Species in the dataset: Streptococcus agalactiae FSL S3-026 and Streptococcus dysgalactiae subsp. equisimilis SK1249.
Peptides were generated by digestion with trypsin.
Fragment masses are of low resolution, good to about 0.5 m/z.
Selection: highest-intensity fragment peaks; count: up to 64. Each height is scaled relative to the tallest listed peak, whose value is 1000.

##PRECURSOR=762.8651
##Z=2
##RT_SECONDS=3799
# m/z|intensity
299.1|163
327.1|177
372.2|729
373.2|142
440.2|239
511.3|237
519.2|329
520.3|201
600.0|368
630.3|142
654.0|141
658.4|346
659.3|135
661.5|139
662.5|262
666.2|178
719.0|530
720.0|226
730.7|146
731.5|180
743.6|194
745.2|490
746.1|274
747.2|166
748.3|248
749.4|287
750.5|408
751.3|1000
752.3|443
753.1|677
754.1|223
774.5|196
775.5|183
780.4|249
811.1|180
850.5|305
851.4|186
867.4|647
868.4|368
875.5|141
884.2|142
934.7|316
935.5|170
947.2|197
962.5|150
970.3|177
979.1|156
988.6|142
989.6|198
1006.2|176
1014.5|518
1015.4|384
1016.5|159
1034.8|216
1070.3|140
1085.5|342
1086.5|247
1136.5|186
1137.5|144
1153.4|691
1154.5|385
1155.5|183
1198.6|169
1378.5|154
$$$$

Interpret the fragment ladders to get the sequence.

With a charge of 2+, the precursor at m/z 762.8651 amounts to 1523.716 Da as a neutral molecule.

The y series goes from the C-terminus, and its starting value is water plus a proton (19.018):
y 372.2: +353.2 = residues left unassigned
y 519.2: +147.0 = a gap consistent with F, or M(+15.99)
y 666.2: +147.0 = F
y 780.4: +114.2 = N
y 867.4: +87.0 = S
y 1014.5: +147.1 = F
y 1085.5: +71.0 = A
y 1198.6: +113.1 = L/I
Gap between the last y ion and the whole peptide (MH+): 326.1 = a gap consistent with Y + Y

We read the b series from the N-terminus, starting from a proton (1.007):
b2 327.1: +326.1 = a gap consistent with Y + Y
b3 440.2: +113.1 = L/I
b4 511.3: +71.1 = A
b5 658.4: +147.1 = F
b6 745.2: +86.8 = S
b 1153.4: +408.2 = residues left unassigned
b 1378.5: +225.1 = a gap that may be K/Q + P (this step gives no order)
Mass difference, last b ion to MH+ minus H2O: 128.2 = K/Q

So far the sequence reads (326.1 Da)LAFSNF(147.0 Da)(225.1 Da)(K/Q), with masses in place of the unread parts. Read L as L or I.

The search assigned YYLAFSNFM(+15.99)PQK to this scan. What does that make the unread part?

326.1: YY, 326.127 by calculation
147.0: M(+15.99), 147.035 by calculation
225.1: PQ, 225.111 by calculation
Calculated mass 1523.712 Da; observed 1523.716 Da.

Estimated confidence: very strong, 99%
Identified fragments: 299.1 -> a2, 327.1 -> b2, 372.2 -> y3, 373.2 -> y3 isotope, 440.2 -> b3, 511.3 -> b4, 519.2 -> y4, 600.0 -> y10++, 630.3 -> a5, 658.4 -> b5, 659.3 -> b5 isotope, 666.2 -> y5, 745.2 -> b6, 746.1 -> b6 isotope, 780.4 -> y6, 867.4 -> y7, 868.4 -> y7 isotope, 1014.5 -> y8, 1015.4 -> y8 isotope, 1085.5 -> y9, 1086.5 -> y9 isotope, 1136.5 -> b9-NH3, 1137.5 -> b9-NH3 isotope, 1153.4 -> b9, 1154.5 -> b9 isotope, 1198.6 -> y10, 1378.5 -> b11